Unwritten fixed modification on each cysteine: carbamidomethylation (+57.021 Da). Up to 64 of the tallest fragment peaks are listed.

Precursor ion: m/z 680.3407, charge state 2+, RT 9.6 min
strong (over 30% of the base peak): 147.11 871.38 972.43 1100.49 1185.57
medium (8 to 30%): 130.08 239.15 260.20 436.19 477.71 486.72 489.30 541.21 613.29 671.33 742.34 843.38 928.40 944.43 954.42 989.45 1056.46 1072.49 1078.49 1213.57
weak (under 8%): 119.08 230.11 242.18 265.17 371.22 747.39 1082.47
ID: [Delta:H(2)C(2)]-VRESDEETQIK - very likely, 85%
Mods: an acetaldehyde adduct on the N-terminus | Precursor mass error: -0.7 ppm | Bond coverage: 7 of 10 | Measured neutral mass: 1358.667 Da | Stretches of unproven order: V1-R2, E3-D5
Identified fragments: y1-NH3 (130.08) | y1 (147.11) | int. TQ (230.11) | y2 (260.20) | b2-NH3 (265.17) | b7++ (436.19) | b8-H2O++ (477.71) | b8++ (486.72) | y4 (489.30) | b5 (613.29) | precursor-H2O++ (671.33) | b6 (742.34) | y6 (747.39) | a7 (843.38) | b7 (871.38) | a8 (944.43) | b8-H2O (954.42) | b8 (972.43) | a9 (1072.49) | y9 (1078.49) | b9-H2O (1082.47) | b9 (1100.49) | a10 (1185.57) | b10 (1213.57)

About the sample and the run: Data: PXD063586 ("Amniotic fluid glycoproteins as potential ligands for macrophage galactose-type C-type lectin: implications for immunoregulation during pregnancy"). This sample is of Homo sapiens origin. The study tests whether human amniotic fluid glycoproteins bind the macrophage galactose-type C-type lectin (MGL, CLEC10A), a possible immunoregulatory route during pregnancy. Amniotic fluid proteins were isolated by MGL pull-down and by the GalNAc-binding lectins WFL and VVL, and identified by LC-MS/MS. MGL-isolated proteins were also separated by gel into fractions. Experimental condition: material: amniotic fluid. Digestion enzyme: trypsin. Run on Orbitrap Exploris 480.